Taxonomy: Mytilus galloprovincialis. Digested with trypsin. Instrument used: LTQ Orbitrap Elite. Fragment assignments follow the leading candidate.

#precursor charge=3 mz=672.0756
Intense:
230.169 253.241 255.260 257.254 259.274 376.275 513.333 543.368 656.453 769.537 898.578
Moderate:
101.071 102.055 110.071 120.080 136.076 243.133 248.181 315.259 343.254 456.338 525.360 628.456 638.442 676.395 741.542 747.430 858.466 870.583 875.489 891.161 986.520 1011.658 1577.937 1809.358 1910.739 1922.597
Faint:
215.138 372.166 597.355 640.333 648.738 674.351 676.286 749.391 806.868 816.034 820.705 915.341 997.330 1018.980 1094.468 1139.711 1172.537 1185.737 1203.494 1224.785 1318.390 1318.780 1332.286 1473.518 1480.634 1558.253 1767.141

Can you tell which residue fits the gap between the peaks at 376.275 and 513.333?
The separation is 137.058, consistent with histidine (H) at residue mass 137.059.

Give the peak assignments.
898.58 → b6
656.45 → b4
769.54 → b5
230.17 → cleaved tag
513.33 → y2
376.28 → y1
543.37 → b3
676.40 → y3
110.07 → imm H
747.43 → y4
101.07 → imm Q
456.34 → b2
1011.66 → b7
638.44 → b4-H2O
136.08 → imm Y
102.06 → imm E
343.25 → b1
628.46 → a4
875.49 → y5
986.52 → y6-NH3
870.58 → a6
525.36 → b3-H2O
243.13 → int. LE
315.26 → a1
741.54 → a5
858.47 → y5-NH3
215.14 → int. LE-CO
372.17 → int. AYH
1139.71 → b8

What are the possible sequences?
[TMT6plex]-LLSLLEIQQAYHK[TMT6plex]
Confidence: confident
Could also be: none

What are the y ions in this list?
y1, y2, y3, y4 and y5.

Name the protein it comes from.
Rho GTPase-activating protein 17/44 (MGAL_10B048851, A0A8B6CSD0), residues 221 to 233.

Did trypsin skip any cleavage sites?
None.